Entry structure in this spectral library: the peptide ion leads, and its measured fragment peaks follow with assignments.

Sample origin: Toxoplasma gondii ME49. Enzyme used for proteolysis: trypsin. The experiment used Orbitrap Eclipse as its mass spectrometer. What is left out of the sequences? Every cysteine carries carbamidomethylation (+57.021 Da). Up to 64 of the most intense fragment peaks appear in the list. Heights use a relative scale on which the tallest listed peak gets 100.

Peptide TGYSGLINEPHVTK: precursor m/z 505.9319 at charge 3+
102.055[4] immonium E; 110.071[9] immonium H; 120.080[6]; 129.102[7] y1-H2O; 130.086[3] y1-NH3; 131.081[12] a2; 136.075[100] immonium Y; 141.102[4]; 143.118[7]; 147.113[8] y1;
159.076[15] b2; 159.090[4]; 175.119[7]; 193.097[10]; 199.181[6]; 207.125[3] internal-PH-CO; 223.108[8] internal-YS-CO; 228.135[5] internal-IN; 235.119[19] internal-PH; 237.135[4] internal-HV;
244.093[4] internal-NE; 248.161[11] y2; 251.103[5] internal-YS; 258.145[18] internal-SGL; 288.203[5]; 290.114[9] internal-GYS-H2O; 308.125[7] internal-GYS; 322.139[5] b3; 324.150[4]; 334.188[10] internal-PHV;
347.231[6] y3; 393.216[6]; 435.239[4] internal-PHVT; 448.183[4] b5-H2O; 449.740[3]; 469.262[4] y8²⁺; 478.206[4] internal-NEPH; 484.289[8] y4; 531.284[6]; 531.765[3];
549.517[4]; 549.681[5]; 554.017[4]; 554.184[3]; 564.336[3]; 577.275[9]; 579.284[4] b6; 581.343[45] y5; 678.326[5]; 690.355[6];
692.375[8] b7; 710.383[9] y6; 720.375[3]; 781.422[3]; 807.407[8] y7-NH3; 824.429[46] y7; 835.388[5]; 894.395[3]; 937.513[20] y8; 942.466[5];
948.484[5]; 1080.529[6]; 1108.625[4]; 1195.649[4]
Conf.: 0.99

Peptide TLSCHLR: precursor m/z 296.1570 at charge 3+
84.044[11]; 84.080[13]; 86.096[100] immonium L/I; 100.076[7]; 101.071[8]; 102.055[4]; 104.052[6]; 105.065[14]; 110.071[40] immonium H; 112.086[5] immonium R-NH3;
115.086[10]; 116.070[8]; 117.959[74]; 119.955[4]; 120.080[18]; 129.102[13]; 130.086[7]; 136.075[9]; 143.118[6]; 145.097[4];
147.113[7]; 155.118[8]; 156.113[4]; 157.133[7]; 158.092[11] y1-NH3; 169.133[7]; 173.091[5]; 175.119[63] y1; 183.113[5]; 186.124[5];
187.144[26] a2; 213.135[7] y3²⁺; 213.941[16]; 217.136[6]; 225.098[10]; 231.952[61]; 237.134[6]; 246.154[4]; 248.159[5]; 249.962[11];
251.150[6]; 271.175[7] y2-NH3; 279.150[4]; 281.070[6]; 284.636[4] y4-NH3²⁺; 288.203[28] y2; 293.150[5] y4²⁺; 298.095[5]; 304.161[7]; 312.180[4];
322.186[4]; 343.209[5]; 348.167[10]; 360.233[8]; 385.220[8]; 419.248[7]; 425.262[18] y3; 428.264[4]; 460.287[4]; 461.282[12];
520.291[8]; 574.359[4]; 585.290[7] y4; 672.325[9] y5
Conf.: 0.99

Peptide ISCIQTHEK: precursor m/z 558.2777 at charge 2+
84.081[3] immonium K-NH3; 86.096[75] immonium L/I; 105.066[6]; 110.071[3] immonium H; 129.102[3] y1-H2O; 130.086[4] y1-NH3; 133.043[15] immonium C(cam); 147.113[6] y1; 155.118[4]; 173.129[23] a2;
183.113[2] b2-H2O; 201.124[17] b2; 213.033[3]; 220.075[3] internal-SC-CO; 239.114[4] internal-TH; 246.128[13] internal-CI-CO; 248.071[15] internal-SC; 252.135[4]; 258.145[6] y2-H2O; 267.110[4] internal-HE;
270.145[9]; 274.122[4] internal-CI; 276.156[9] y2; 343.144[22] b3-H2O; 361.155[10] b3; 368.157[4] internal-THE; 383.230[3]; 400.231[3]; 402.182[2] internal-CIQ; 413.215[22] y3;
449.218[6] y7-H2O²⁺; 449.710[6] y7-NH3²⁺; 458.222[32] y7²⁺; 479.190[2]; 489.214[2] internal-SCIQ; 492.733[6] y8-H2O²⁺; 496.223[2]; 501.739[54] y8²⁺; 506.731[2]; 514.263[29] y4;
549.277[6] precursor-H2O²⁺; 606.299[2]; 607.285[2]; 609.300[4]; 624.311[13] y5-H2O; 625.295[15] y5-NH3; 640.289[3]; 642.321[39] y5; 709.308[3]; 727.320[4];
737.396[3] y6-H2O; 755.405[52] y6; 769.330[7]; 856.362[11]; 874.372[3]; 897.425[5] y7-H2O; 898.411[4] y7-NH3; 915.435[62] y7; 967.428[4]; 969.446[3] b8;
984.455[9] y8-H2O; 985.440[2] y8-NH3; 1002.466[100] y8; 1012.451[4]
Conf.: 0.99

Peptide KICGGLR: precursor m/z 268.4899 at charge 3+
72.081[14]; 84.081[15] immonium K-NH3; 86.096[12] immonium L/I; 88.021[2]; 90.001[1]; 91.054[9]; 110.071[1]; 112.087[3] immonium R-NH3; 115.087[3]; 116.016[2];
116.071[5]; 119.049[11]; 120.081[4]; 129.102[13]; 130.086[1]; 130.097[2]; 133.043[4] immonium C(cam); 136.075[100]; 142.098[5]; 143.118[2];
147.044[5]; 157.109[2] y1-H2O; 158.092[10] y1-NH3; 171.149[10]; 175.119[44] y1; 190.123[1]; 197.129[2]; 197.165[2]; 199.144[4]; 209.128[2];
215.140[1]; 226.155[1]; 235.144[7]; 239.149[2]; 257.161[8]; 274.187[23]; 288.203[4] y2; 338.218[2]; 345.224[3] y3; 356.229[1];
373.255[26]; 402.246[4] y4
Conf.: 0.99